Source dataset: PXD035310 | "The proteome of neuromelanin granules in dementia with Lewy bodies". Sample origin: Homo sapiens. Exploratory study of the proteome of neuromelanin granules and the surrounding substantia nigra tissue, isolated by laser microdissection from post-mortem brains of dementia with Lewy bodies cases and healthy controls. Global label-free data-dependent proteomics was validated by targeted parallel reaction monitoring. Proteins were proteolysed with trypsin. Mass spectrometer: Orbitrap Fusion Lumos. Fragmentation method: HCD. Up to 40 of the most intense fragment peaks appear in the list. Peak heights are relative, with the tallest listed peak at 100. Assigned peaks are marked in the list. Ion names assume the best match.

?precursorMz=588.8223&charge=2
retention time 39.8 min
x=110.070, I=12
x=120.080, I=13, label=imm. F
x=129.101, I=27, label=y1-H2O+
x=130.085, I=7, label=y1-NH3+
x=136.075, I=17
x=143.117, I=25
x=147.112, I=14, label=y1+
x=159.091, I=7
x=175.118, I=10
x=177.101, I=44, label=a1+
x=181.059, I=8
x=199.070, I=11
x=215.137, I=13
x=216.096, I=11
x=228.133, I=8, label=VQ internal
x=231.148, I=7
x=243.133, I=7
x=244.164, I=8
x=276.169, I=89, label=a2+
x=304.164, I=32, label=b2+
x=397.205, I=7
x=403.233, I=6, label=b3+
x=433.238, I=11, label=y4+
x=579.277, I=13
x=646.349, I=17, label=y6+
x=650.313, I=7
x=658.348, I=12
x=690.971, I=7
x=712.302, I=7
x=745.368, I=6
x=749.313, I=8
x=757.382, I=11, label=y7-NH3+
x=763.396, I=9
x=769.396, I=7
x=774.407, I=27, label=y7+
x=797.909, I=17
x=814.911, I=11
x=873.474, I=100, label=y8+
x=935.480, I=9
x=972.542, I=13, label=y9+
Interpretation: (+57.02)-FVVQNVSAQK (0.80)
Neutral mass: 1175.630 Da